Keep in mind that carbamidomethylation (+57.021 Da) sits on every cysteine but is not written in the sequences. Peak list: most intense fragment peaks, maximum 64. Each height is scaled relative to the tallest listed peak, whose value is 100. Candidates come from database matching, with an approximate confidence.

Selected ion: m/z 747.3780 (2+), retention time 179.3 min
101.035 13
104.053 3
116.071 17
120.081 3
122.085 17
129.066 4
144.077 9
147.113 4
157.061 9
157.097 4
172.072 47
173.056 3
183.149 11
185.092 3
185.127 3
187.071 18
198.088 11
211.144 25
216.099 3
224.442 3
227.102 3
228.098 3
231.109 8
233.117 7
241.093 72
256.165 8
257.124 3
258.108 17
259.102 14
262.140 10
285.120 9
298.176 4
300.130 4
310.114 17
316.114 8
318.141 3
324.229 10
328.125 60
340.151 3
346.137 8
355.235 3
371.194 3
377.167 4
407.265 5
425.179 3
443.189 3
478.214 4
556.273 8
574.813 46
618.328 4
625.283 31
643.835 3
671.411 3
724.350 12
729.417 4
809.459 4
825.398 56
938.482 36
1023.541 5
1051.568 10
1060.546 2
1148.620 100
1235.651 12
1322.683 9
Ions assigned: y1 at 147.11; y2 at 262.14; y3 at 377.17; y4 at 478.21; y5 at 625.28; y6 at 724.35; y7 at 825.40; y8 at 938.48; y9 at 1051.57; y10 at 1148.62; y10++ at 574.81; y11 at 1235.65; y11++ at 618.33; y12 at 1322.68; b1 at 101.04; b2 at 172.07; b3 at 259.10; b4 at 346.14; b5 at 443.19; b6 at 556.27; b3-H2O at 241.09; b4-H2O at 328.13; b5-H2O at 425.18; a2 at 144.08; a3 at 231.11; a4 at 318.14; int. SP-CO at 157.10; int. PL-CO at 183.15; int. SP at 185.09; int. PL at 211.14; int. SPL at 298.18; int. PLI at 324.23; int. PLITVF at 671.41; Imm-F at 120.08
Top candidate: (+43.01)-GASSPLITVFTDDK [99%]
Mods: carbamylation on the N-terminus
Formula: C65H104N16O24
Monoisotopic mass: 1492.7409 Da
Mass error: +0.3 ppm
Explained intensity: 77%
Bond coverage: 13 of 13

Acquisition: The sample was prepared from Homo sapiens. The sample: material: cells; strain: 143B.TK- and its rho0 derivative (mixed); method: SILAC labelling, Q Exactive; silac mix: rho0 cells versus parental 143B.TK- cells. Proteins were cut into peptides with trypsin. Ions fragmented via HCD.